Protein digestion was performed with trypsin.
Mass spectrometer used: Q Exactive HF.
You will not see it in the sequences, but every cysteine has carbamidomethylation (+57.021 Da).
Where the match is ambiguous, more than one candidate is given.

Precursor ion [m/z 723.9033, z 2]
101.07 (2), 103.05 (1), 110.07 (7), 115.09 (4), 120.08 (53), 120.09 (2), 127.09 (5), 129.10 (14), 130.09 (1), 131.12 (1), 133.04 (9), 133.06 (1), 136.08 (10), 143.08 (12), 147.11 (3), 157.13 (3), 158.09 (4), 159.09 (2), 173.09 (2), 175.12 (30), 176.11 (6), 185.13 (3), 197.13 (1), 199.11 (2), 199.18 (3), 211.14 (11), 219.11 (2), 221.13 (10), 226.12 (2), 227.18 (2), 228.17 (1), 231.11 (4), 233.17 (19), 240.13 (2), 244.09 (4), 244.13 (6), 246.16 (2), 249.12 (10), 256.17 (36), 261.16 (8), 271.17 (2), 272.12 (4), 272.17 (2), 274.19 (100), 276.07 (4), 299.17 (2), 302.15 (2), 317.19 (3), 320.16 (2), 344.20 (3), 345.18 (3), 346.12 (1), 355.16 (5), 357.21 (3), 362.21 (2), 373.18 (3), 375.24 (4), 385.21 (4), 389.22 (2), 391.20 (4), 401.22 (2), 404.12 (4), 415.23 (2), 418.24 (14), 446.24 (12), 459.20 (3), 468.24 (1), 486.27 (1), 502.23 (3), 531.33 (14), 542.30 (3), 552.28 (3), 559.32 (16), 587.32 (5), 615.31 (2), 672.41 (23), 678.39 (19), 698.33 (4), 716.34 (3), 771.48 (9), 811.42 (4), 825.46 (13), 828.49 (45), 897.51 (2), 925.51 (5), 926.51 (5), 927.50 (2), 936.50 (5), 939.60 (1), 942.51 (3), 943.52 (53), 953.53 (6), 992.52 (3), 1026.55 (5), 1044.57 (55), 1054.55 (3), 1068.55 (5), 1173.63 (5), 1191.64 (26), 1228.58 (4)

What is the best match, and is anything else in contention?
{"AAIFTS[Formyl]GVIIGDVR": "fairly confident"}

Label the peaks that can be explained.
115.09: a2; 120.08: imm. F; 143.08: b2; 157.13: internal AI-CO; 158.09: y1-NH3; 175.12: y1; 185.13: internal AI; 199.18: internal II-CO; 221.13: internal FT-CO; 227.18: internal II; 228.17: a3; 231.11: internal FT-H2O; 249.12: internal FT; 256.17: b3; 272.12: internal S[Formyl]GV; 274.19: y2; 344.20: internal IFT-H2O; 362.21: internal IFT; 385.21: internal S[Formyl]GVI; 389.22: y3; 446.24: y4; 486.27: b5-H2O; 542.30: y5-NH3; 559.32: y5; 587.32: y11-H2O^2+; 672.41: y6; 771.48: y7; 828.49: y8; 925.51: y9-H2O; 943.52: y9; 1026.55: y10-H2O; 1044.57: y10; 1191.64: y11

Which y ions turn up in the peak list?
y1, y2, y3, y4, y5, y6, y7, y8, y9, y10 and y11.

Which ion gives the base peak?
The peak at m/z 274.19 is y2: the last 2 residues (VR), charge 1+.

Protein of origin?
Uncharacterized protein (DPMN_154730, A0A9D4FLN7), residues 35 to 48.